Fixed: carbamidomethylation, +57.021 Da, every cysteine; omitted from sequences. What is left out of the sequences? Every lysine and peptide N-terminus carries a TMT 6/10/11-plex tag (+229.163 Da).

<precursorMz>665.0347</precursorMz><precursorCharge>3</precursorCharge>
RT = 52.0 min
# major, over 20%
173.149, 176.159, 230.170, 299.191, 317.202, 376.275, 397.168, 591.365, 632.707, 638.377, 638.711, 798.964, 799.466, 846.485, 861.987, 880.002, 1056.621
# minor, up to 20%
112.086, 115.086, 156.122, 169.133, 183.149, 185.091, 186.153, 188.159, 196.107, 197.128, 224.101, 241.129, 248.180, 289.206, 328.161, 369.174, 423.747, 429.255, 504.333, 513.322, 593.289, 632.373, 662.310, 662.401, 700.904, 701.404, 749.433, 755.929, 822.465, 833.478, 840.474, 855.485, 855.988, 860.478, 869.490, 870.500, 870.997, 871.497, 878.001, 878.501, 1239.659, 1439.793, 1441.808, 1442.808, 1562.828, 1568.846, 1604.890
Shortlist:
1. S(ph)PVSTRPLPSASQK	firm, 99%
Modifications: phosphorylation on S1 | Elemental formula: C78[13C]8H148N21[15N]2O28P | Mass error: +0.6 ppm | Matched intensity: 42% | Source protein: Protein LSM14 homolog A (LSM14A, Q8ND56) | Observed mass: 1992.082 Da
Assignments: [(112.086, "imm(R-NH3)"), (230.170, "cleaved tag"), (369.174, "a1"), (376.275, "y1"), (397.168, "b1"), (423.747, "y6++"), (504.333, "y2"), (591.365, "y3"), (593.289, "b3"), (632.373, "precursor-H3PO4+++"), (632.707, "precursor-H3PO4+++ 13C"), (662.310, "b4-H2O"), (662.401, "y4"), (700.904, "y11++"), (701.404, "y11++ 13C"), (749.433, "y5"), (798.964, "y13++"), (799.466, "y13++ 13C"), (846.485, "y6"), (1056.621, "y8")]

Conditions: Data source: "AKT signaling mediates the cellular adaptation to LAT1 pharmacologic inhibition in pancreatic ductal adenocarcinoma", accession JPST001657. organism=Homo sapiens. The digest was prepared with trypsin. Analysis was carried out on Q Exactive.